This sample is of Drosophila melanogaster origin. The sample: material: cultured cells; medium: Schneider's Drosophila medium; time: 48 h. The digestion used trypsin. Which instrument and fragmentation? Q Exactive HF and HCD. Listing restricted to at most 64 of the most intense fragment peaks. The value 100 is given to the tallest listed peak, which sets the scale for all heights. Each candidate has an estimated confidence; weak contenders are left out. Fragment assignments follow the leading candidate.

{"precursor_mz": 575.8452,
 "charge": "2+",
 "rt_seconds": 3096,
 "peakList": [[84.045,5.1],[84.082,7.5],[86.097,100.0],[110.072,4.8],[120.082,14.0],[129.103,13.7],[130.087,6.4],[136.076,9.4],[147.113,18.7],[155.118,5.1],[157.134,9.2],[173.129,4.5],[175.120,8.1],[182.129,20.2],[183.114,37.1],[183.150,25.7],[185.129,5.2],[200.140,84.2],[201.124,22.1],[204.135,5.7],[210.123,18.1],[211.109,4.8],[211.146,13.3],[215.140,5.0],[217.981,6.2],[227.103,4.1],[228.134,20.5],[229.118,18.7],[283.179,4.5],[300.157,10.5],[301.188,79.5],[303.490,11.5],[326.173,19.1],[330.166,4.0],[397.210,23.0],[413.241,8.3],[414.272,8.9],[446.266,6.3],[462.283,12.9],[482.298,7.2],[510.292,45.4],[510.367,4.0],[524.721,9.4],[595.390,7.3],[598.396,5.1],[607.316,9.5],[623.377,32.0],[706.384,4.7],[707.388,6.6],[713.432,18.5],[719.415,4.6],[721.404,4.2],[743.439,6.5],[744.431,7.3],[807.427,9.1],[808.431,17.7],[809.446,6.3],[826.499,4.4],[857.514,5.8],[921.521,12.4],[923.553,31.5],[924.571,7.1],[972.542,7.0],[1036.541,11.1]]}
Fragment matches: 147.113 (y1) | 204.135 (y2) | 301.188 (y3) | 414.272 (y4) | 598.396 (y6) | 713.432 (y7) | 826.499 (y8) | 923.553 (y9) | 462.283 (y9²⁺) | 228.134 (b2) | 129.103 (y1-H2O) | 130.087 (y1-NH3) | 283.179 (y3-H2O) | 210.123 (b2-H2O) | 211.109 (b2-NH3) | 607.316 (b6-NH3) | 719.415 (b7-H2O) | 200.140 (a2) | 157.134 (internal AL-CO) | 183.150 (internal PI-CO) | 185.129 (internal AL) | 201.124 (internal ID-CO) | 211.146 (internal PI) | 229.118 (internal ID) | 300.157 (internal IDA) | 326.173 (internal PID) | 397.210 (internal PIDA) | 413.241 (internal IDAL) | 510.292 (internal PIDAL) | 623.377 (internal PIDALI) | 84.045 (imm. Q-NH3) | 84.082 (imm. K-NH3) | 86.097 (imm. L/I)
Plausible peptides:
1. QVPIDALIPGK | almost certain
Monoisotopic mass: 1149.6758 Da
Mass error: +0.1 ppm
Observed mass: 1149.676 Da
Order not fixed by the main ion series: Q1-V2, A6-L7